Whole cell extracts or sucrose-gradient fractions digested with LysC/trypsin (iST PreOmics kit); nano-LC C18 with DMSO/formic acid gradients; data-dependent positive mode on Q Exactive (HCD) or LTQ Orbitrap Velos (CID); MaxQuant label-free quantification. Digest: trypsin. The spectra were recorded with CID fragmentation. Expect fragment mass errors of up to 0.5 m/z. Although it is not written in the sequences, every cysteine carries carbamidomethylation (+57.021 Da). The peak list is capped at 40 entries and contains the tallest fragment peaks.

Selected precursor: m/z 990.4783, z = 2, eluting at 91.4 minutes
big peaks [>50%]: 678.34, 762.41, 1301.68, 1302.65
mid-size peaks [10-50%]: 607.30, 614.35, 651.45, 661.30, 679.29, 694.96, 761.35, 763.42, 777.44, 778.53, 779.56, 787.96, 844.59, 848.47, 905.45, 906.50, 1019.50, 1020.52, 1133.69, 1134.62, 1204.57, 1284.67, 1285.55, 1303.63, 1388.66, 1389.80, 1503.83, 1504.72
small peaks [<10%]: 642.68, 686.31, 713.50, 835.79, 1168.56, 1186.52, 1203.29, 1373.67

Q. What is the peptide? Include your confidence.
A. EYLADSPANNGAVATM[Oxidation]AIR
Match probability: 99%
Not ruled out: nothing close

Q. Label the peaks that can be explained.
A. y5+ (607.30); y13++ (651.45); b6-H2O+ or y6-NH3+ (661.30); y6+ (678.34); y14++ (694.96); y7+ (777.44); y7+ 13C (778.53); y16++ (787.96); y17++ (844.59); y8+ (848.47); y9+ (905.45); y9+ 13C (906.50); y10+ (1019.50); y10+ 13C (1020.52); y11+ (1133.69); y11+ 13C (1134.62); y12+ (1204.57); y13-NH3+ or b13-H2O+ (1284.67); b13-NH3+ (1285.55); y13+ (1301.68); b14+ (1373.67); y14+ (1388.66); y14+ 13C (1389.80); y15+ (1503.83); y15+ 13C (1504.72)

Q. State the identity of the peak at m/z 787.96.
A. m/z 787.96 = y16++; the last 16 residues (ADSPANNGAVATMAIR), charge 2+.